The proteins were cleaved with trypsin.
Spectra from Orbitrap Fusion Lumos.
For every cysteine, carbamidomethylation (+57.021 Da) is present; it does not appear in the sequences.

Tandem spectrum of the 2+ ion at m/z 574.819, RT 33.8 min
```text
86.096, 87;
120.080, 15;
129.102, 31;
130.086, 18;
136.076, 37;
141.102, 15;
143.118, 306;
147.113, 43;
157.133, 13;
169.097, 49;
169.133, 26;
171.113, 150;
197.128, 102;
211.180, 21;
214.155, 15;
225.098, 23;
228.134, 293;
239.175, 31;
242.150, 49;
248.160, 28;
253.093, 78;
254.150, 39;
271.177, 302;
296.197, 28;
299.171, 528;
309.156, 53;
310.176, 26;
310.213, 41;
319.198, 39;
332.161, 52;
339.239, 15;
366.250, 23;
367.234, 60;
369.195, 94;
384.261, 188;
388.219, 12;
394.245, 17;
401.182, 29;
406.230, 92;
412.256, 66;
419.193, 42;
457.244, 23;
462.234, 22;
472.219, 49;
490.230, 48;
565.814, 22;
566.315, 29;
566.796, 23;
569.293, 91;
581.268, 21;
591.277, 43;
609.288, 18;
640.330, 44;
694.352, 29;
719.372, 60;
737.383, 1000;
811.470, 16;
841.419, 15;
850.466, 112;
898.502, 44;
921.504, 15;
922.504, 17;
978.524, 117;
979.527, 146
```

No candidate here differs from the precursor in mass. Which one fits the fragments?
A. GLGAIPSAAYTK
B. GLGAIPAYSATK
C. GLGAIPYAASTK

The answer is GLGAIPAYSATK, option B.

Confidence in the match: 99%
Annotation: 86.096 immonium L/I, 129.102 y1-H2O, 130.086 y1-NH3, 136.076 immonium Y, 141.102 internal-PA-CO, 143.118 a2, 147.113 y1, 169.097 internal-PA, 171.113 b2, 228.134 b3, 242.150 internal-LGA, 248.160 y2, 271.177 a4, 299.171 b4, 319.198 y3, 332.161 internal-PAY, 369.195 y7(2+), 384.261 a5, 388.219 y4-H2O, 394.245 b5-H2O, 406.230 y4, 412.256 b5, 419.193 internal-PAYS, 490.230 internal-PAYSA, 565.814 prec-H2O(2+), 566.315 prec-H2O(2+) 13C, 569.293 y5, 591.277 internal-PAYSAT, 640.330 y6, 719.372 y7-H2O, 737.383 y7, 850.466 y8, 921.504 y9, 922.504 y9 13C, 978.524 y10
Apparently also in the isolation window: DHSGAILFYK, charge 2, m/z 575.80; its peaks: 253.093 b2, 310.176 y2, 457.244 y3, 581.268 b6, 694.352 b7, 811.470 y7, 841.419 b8, 898.502 y8